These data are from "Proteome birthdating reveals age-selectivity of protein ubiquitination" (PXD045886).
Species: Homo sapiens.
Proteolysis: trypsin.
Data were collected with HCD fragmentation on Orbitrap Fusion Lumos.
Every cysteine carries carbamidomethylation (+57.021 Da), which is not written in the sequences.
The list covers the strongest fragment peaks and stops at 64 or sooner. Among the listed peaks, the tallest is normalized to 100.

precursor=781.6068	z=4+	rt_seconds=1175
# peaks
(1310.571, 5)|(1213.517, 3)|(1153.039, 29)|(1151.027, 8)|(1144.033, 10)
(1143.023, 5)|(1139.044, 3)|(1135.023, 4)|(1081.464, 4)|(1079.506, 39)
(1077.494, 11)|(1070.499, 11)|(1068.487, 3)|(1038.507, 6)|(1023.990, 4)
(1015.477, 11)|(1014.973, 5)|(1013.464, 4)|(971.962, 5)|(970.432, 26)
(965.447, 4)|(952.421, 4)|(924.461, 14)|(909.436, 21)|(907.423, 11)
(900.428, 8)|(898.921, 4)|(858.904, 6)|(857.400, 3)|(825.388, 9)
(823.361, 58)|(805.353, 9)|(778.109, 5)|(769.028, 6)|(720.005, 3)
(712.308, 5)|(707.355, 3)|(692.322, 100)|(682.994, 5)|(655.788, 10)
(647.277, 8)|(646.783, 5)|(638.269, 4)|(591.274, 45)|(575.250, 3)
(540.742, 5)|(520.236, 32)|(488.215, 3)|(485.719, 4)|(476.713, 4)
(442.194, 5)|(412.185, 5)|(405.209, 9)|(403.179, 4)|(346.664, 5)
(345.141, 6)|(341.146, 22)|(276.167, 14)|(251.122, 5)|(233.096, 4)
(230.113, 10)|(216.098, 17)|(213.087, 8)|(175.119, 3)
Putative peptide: SQEMVHLVNK(gg)ESSETPDQFMTADETR
Match confidence: 99%
Modifications: a diglycine remnant of ubiquitin on K10 | Calculated monoisotopic mass: 3122.3921 Da | Precursor mass error: +1.9 ppm | Matched intensity: 70% | Bond coverage: 18 of 25 | Neutral mass: 3122.398 Da | Stretches of unproven order: S1-Q2, M4-V5, K10-T15
Peak annotations:
692.32: y6+
823.36: y7+
591.27: y5+
520.24: y4+
970.43: y8+
341.15: internal PDQ
216.10: b2+
924.46: b8+
276.17: y2+
1077.49: b18++
907.42: b15++
655.79: y11++
805.35: y7-H2O+
405.21: y3+
825.39: b7+
647.28: y11-NH3++
1151.03: b19++
213.09: internal PD
345.14: b3+
1038.51: b9+
412.19: y7++
646.78: y11-H2O++
540.74: y9-H2O++
346.66: y6++
712.31: b6+
442.19: internal TPDQ
1310.57: y11+
1013.46: b17++
403.18: y7-H2O++
952.42: y8-H2O+
1081.46: y9-NH3+
233.10: internal MT
476.71: y8-H2O++
485.72: y8++
1213.52: y10+
175.12: y1+
1068.49: b18-H2O++
488.22: internal QEMV
575.25: b5+